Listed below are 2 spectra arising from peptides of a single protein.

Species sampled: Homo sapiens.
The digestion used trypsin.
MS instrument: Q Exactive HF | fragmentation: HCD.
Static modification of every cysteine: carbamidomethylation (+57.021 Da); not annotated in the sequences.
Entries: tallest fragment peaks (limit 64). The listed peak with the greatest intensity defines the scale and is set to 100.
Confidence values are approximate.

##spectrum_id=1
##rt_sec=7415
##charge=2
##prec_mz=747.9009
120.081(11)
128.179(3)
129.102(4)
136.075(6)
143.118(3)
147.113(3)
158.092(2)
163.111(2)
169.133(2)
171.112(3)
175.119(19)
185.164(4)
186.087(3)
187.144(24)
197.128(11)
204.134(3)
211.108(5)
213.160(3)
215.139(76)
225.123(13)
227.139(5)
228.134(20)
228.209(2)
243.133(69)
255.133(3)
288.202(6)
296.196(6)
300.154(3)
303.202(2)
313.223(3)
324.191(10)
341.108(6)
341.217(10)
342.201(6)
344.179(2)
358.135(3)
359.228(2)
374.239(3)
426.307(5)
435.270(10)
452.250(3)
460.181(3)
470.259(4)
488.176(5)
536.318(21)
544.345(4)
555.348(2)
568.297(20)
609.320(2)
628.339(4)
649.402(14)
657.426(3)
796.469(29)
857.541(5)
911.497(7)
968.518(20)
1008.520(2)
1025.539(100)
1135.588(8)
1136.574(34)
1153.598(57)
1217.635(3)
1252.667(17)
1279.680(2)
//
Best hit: ELVQGGDFLTFLR (prob. 0.99)
Fragment ions: 120.081 (Imm-F) | 158.092 (y1-NH3) | 175.119 (y1) | 185.164 (int LV-CO) | 186.087 (int QG) | 213.160 (int LV) | 215.139 (a2) | 225.123 (b2-H2O) | 228.134 (int VQ) | 243.133 (b2) | 288.202 (y2) | 324.191 (b3-H2O) | 341.217 (int LVQ) | 342.201 (b3) | 358.135 (int QGGD) | 435.270 (y3) | 452.250 (b4-H2O) | 470.259 (b4) | 536.318 (y4) | 568.297 (y10-H2O^2+) | 649.402 (y5) | 796.469 (y6) | 911.497 (y7) | 968.518 (y8) | 1008.520 (y9-NH3) | 1025.539 (y9) | 1135.588 (y10-H2O) | 1136.574 (y10-NH3) | 1153.598 (y10) | 1252.667 (y11)

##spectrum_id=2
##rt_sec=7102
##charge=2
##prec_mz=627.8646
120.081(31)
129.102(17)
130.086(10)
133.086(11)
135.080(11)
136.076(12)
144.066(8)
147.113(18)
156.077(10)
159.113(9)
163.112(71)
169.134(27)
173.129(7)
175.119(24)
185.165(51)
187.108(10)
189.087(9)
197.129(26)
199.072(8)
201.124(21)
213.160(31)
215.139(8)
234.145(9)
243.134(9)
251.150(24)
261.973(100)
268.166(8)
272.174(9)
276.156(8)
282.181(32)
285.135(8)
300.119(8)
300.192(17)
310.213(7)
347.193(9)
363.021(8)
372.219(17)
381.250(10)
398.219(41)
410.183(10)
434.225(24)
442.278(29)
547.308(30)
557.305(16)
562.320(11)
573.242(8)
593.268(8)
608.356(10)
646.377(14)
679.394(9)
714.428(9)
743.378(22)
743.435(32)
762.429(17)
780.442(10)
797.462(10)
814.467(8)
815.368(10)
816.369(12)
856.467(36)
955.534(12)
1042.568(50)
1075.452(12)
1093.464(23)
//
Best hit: VLSVLWDGLPR (prob. 0.99)
Fragment ions: 175.119 (y1) | 185.165 (a2) | 213.160 (b2) | 268.166 (int GLP) | 272.174 (y2) | 282.181 (b3-H2O) | 300.192 (b3) | 381.250 (b4-H2O) | 442.278 (y4) | 557.305 (y5) | 743.378 (y6) | 856.467 (y7) | 955.534 (y8) | 1042.568 (y9)

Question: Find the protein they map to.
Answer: Tyrosine-protein kinase Fes/Fps (FES, P07332).

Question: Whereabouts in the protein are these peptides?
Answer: VLSVLWDGLPR (492-502), ELVQGGDFLTFLR (637-649).

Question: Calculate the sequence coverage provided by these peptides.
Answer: The sequence coverage is 24 of 822 residues, equal to 3%.